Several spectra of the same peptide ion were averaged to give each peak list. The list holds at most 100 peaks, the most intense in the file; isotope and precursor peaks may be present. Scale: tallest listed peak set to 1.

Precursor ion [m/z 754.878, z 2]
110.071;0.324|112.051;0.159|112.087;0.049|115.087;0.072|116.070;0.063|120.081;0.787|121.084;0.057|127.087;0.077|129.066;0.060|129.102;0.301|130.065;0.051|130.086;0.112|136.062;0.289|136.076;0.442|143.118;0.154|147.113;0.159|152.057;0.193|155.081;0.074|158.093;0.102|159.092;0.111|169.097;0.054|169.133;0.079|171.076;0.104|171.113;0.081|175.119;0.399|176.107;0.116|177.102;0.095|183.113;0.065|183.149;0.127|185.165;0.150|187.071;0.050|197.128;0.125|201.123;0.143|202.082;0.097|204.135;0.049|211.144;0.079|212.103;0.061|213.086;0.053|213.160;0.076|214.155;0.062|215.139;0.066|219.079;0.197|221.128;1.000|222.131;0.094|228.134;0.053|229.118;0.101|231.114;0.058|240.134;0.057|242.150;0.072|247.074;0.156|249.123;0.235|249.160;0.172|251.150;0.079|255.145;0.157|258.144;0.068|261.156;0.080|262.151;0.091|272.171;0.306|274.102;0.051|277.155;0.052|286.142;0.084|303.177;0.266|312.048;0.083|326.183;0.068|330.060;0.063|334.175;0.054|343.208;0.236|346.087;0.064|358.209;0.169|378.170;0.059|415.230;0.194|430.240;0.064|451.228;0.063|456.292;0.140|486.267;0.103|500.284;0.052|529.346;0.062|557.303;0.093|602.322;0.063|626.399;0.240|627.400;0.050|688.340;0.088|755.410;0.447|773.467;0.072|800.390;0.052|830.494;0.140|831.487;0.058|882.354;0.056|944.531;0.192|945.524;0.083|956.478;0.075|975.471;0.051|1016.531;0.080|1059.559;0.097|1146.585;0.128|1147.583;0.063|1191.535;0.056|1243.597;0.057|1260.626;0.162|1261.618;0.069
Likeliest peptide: TFNSDNGFGLLAPR, near certain, 99%
Calculated monoisotopic mass: 1507.7419 Da
Explained intensity: 39%
Cleavages seen: 11 of 13
Residues whose order the peaks leave open: T1-F2, G9-L10
Fragment annotation:
| m/z | ion |
|---|---|
| 112.087 | Imm-R-17 |
| 120.081 | Imm-F |
| 121.084 | Imm-F isotope |
| 158.093 | y1-17 |
| 175.119 | y1 |
| 221.128 | a2 |
| 222.131 | a2 isotope |
| 231.114 | b2-18 |
| 249.123 | b2 |
| 255.145 | y2-17 |
| 272.171 | y2 |
| 326.183 | y3-17 |
| 343.208 | y3 |
| 456.292 | y4 |
| 626.399 | y6 |
| 627.400 | y6 isotope |
| 773.467 | y7 |
| 830.494 | y8 |
| 831.487 | y8 isotope |
| 944.531 | y9 |
| 945.524 | y9 isotope |
| 1059.559 | y10 |
| 1146.585 | y11 |
| 1147.583 | y11 isotope |
| 1243.597 | y12-17 |
| 1260.626 | y12 |
| 1261.618 | y12 isotope |

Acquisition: Taxonomy: Escherichia coli. Peptides were fragmented with HCD.